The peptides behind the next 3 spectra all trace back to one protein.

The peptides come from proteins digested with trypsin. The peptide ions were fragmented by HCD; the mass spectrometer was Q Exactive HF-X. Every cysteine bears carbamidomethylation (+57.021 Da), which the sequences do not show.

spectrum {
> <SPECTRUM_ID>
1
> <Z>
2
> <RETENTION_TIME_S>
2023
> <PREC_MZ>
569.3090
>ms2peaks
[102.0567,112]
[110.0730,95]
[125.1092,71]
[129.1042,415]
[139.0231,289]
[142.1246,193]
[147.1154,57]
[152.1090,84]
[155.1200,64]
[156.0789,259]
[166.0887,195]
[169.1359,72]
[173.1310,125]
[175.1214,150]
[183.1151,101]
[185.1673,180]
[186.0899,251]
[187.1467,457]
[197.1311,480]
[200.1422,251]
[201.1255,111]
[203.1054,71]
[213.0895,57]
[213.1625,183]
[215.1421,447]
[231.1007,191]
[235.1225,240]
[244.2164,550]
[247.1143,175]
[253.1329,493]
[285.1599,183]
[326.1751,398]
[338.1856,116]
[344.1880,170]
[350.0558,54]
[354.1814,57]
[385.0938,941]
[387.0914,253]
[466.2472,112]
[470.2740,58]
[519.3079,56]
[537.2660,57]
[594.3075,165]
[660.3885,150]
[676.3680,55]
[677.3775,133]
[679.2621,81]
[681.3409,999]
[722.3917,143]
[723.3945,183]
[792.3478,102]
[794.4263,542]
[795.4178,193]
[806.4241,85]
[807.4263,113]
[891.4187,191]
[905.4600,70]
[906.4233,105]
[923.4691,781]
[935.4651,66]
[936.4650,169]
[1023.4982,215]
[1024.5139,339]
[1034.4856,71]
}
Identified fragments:
175.1214  y1
338.1856  y2
466.2472  y3
594.3075  y4
681.3409  y5
794.4263  y6
923.4691  y7
1024.5139  y8
215.1421  b2
344.1880  b3
905.4600  y7-H2O
197.1311  b2-H2O
326.1751  b3-H2O
187.1467  a2
102.0567  imm. E
What it could be:
* LTEISQQYR (0.99)

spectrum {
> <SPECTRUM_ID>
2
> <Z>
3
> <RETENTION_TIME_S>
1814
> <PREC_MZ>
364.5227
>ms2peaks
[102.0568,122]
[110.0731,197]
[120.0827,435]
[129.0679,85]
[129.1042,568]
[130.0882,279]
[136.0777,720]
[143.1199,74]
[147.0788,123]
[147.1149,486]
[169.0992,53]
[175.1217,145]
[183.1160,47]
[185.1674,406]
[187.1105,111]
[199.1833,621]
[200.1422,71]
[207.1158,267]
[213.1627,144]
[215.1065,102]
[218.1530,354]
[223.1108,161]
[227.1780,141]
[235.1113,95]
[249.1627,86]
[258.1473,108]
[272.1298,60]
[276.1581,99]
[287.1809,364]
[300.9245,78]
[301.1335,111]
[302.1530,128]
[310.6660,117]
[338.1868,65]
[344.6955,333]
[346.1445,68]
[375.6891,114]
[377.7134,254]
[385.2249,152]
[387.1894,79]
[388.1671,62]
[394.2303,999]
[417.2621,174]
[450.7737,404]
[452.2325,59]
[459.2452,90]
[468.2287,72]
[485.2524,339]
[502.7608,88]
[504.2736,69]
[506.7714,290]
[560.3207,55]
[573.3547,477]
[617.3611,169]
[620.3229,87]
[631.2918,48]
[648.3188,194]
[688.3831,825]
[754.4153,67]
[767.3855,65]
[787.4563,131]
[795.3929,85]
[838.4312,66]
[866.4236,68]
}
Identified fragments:
147.1149  y1
276.1581  y2
504.2736  y4
617.3611  y5
754.4153  y6
377.7134  y6++
459.2452  y7++
502.7608  y8++
129.1042  y1-H2O
130.0882  y1-NH3
258.1473  y2-H2O
387.1894  y3-H2O
147.0788  a2
388.1671  int. SYH
102.0568  imm. E
110.0731  imm. H
136.0777  imm. Y
What it could be:
* SSYHLVEEK (0.99)

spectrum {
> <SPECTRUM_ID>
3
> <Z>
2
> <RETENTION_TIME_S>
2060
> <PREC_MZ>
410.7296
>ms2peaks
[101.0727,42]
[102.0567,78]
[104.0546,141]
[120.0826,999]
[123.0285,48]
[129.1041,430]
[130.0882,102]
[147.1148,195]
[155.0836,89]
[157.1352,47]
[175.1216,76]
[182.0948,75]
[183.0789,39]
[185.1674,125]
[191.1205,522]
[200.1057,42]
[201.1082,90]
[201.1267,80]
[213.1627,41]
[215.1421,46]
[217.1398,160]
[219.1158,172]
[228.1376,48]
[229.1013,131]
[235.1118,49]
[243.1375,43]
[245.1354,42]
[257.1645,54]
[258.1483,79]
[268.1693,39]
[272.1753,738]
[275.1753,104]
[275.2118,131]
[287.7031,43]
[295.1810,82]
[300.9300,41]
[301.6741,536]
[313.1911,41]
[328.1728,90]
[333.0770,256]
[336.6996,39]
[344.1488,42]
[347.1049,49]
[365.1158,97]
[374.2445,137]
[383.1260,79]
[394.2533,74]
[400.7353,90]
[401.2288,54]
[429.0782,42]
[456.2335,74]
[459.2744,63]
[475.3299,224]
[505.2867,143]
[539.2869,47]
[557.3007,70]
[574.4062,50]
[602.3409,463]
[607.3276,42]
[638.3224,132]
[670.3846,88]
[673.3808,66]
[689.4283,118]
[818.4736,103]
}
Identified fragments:
147.1148  y1
275.1753  y2
374.2445  y3
505.2867  y4
602.3409  y5
301.6741  y5++
673.3808  y6
219.1158  b2
129.1041  y1-H2O
130.0882  y1-NH3
257.1645  y2-H2O
258.1483  y2-NH3
191.1205  a2
201.1082  int. PM-CO
228.1376  int. VQ
229.1013  int. PM
328.1728  int. PMV
456.2335  int. PMVQ
101.0727  imm. Q
104.0546  imm. M
120.0826  imm. F
What it could be:
* FAPMVQK (0.99)

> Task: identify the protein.
Gfo/Idh/MocA family oxidoreductase (RAK27_11270, A0AAW9K3D4, Carnobacterium maltaromaticum).

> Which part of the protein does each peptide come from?
LTEISQQYR (40-48), FAPMVQK (125-131), SSYHLVEEK (180-188).

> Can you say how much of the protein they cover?
Coverage: 25 of 304 residues, 8%.